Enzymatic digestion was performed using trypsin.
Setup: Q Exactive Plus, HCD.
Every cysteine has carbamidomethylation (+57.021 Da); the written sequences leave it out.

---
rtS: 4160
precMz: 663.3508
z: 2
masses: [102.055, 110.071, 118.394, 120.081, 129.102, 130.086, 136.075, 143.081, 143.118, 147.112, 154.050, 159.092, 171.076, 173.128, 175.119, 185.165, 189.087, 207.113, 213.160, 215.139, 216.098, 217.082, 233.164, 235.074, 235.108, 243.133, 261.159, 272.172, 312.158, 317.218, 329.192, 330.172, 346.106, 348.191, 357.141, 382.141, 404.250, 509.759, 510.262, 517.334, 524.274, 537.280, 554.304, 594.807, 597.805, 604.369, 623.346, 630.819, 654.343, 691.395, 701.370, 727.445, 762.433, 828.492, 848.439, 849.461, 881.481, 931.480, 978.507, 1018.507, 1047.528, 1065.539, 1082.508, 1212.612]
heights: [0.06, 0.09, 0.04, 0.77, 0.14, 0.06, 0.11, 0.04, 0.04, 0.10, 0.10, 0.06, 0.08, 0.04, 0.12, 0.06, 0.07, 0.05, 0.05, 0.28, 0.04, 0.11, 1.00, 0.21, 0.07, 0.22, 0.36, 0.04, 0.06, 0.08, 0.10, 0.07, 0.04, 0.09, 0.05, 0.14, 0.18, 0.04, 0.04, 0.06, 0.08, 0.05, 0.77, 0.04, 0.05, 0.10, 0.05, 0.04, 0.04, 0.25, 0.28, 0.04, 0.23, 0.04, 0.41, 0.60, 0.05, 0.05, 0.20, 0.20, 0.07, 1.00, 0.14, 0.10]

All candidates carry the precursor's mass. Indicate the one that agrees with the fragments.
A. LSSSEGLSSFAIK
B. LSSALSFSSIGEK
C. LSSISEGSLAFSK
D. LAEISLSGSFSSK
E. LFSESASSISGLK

E (LFSESASSISGLK). Matched b and y ions by option: 2 for A, 2 for B, 2 for C, 2 for D and 13 for E.

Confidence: 99%
Annotation: immonium E (102.055), immonium F (120.081), y1-H2O (129.102), y1-NH3 (130.086), y1 (147.112), int. SE-CO (189.087), int. FS-CO (207.113), int. SE (217.082), a2 (233.164), int. FS (235.108), b2 (261.159), y3 (317.218), b3 (348.191), y4 (404.250), y5 (517.334), y12-H2O++ (597.805), y6 (604.369), precursor-H2O++ (654.343), y7 (691.395), y8 (762.433), y9 (849.461), y10 (978.507), y11-H2O (1047.528), y11 (1065.539), y12 (1212.612)
Probably mixed in: LESM[Oxidation]FFPQGPR, 2+, precursor 662.82. Ions: y1 (175.119), b2 (243.133), y2 (272.172), y3 (329.192), y5 (554.304), y6 (701.370), y7 (848.439), y9 (1082.508)